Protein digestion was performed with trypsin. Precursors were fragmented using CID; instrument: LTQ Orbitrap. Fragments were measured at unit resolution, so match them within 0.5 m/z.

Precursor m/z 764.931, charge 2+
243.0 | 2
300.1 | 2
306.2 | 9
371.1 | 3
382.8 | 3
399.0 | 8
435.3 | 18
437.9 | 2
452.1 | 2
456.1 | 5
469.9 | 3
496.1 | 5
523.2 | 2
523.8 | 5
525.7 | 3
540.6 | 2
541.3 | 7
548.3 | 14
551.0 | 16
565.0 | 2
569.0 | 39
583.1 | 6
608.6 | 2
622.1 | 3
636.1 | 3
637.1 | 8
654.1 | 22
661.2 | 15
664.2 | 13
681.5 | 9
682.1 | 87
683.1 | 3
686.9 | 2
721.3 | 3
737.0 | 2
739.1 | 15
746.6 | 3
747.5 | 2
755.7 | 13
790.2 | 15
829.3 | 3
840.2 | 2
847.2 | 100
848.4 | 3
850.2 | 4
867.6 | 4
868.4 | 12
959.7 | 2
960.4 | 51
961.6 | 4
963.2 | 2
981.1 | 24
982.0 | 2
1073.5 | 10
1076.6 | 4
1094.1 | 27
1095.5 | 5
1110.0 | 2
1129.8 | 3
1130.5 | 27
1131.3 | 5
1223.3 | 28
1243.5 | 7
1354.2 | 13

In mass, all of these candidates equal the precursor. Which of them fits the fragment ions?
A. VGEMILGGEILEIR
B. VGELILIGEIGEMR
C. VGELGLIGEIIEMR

VGELGLIGEIIEMR, listed as C.

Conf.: very high
Peak labels: 306.2 = y(2); 371.1 = a(4); 399.0 = b(4); 435.3 = y(3); 437.9 = b(5)-H2O; 456.1 = b(5); 541.3 = a(6); 548.3 = y(4); 551.0 = b(6)-H2O; 569.0 = b(6); 661.2 = y(5); 664.2 = b(7)-H2O; 682.1 = b(7); 683.1 = b(7) iso1; 721.3 = b(8)-H2O; 739.1 = b(8); 755.7 = prec-H2O^2; 790.2 = y(6); 829.3 = y(7)-H2O; 847.2 = y(7); 848.4 = y(7) iso1; 850.2 = b(9)-H2O; 868.4 = b(9); 960.4 = y(8); 1073.5 = y(9); 1076.6 = b(11)-H2O; 1130.5 = y(10); 1131.3 = y(10) iso1; 1223.3 = b(12); 1243.5 = y(11)